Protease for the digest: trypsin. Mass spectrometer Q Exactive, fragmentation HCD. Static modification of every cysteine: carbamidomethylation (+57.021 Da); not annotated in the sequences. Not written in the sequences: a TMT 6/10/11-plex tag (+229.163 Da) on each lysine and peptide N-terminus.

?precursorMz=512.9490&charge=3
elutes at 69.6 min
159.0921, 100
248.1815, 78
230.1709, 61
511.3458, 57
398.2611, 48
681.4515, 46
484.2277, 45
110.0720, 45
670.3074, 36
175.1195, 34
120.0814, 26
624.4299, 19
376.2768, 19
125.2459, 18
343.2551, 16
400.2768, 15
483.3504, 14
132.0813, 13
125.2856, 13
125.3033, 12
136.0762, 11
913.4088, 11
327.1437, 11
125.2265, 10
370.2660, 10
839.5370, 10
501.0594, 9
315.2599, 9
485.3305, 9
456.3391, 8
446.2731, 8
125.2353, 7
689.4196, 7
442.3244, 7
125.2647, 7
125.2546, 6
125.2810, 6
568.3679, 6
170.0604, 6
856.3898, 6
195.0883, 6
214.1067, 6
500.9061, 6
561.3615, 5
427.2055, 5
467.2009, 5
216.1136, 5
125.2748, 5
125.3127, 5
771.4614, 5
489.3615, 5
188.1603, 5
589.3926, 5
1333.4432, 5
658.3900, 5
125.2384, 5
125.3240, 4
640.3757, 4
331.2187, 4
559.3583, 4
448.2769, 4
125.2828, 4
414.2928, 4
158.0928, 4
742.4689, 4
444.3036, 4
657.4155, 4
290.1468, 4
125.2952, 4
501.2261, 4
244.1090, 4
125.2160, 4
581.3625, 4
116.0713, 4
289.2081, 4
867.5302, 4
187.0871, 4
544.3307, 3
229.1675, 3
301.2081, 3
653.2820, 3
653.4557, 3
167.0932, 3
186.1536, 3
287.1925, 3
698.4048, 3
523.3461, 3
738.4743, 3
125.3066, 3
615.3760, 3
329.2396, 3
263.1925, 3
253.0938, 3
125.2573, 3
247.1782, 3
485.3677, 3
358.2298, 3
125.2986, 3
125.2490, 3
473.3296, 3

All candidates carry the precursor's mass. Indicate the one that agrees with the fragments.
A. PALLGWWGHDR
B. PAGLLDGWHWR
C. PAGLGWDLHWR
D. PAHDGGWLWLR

A. Ion matches (b and y): 13 for A, 5 for B, 3 for C and 2 for D.

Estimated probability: 0.99
Interpreted peaks: 110.07 immonium H | 158.09 y1-17 | 159.09 immonium W | 167.09 internal-GH-28 | 175.12 y1 | 195.09 internal-GH | 214.11 y3(2+) | 216.11 internal-GW-28 | 230.17 tag ion | 244.11 internal-GW | 253.09 internal-HD | 290.15 y2 | 327.14 y5-17(2+) | 370.27 a2 | 398.26 b2 | 427.21 y3 | 467.20 y4-17 | 483.35 a3 | 484.23 y4 | 511.35 b3 | 624.43 b4 | 653.28 y5-17 | 653.46 a5 | 670.31 y5 | 681.45 b5 | 839.54 a6 | 856.39 y6 | 867.53 b6 | 913.41 y7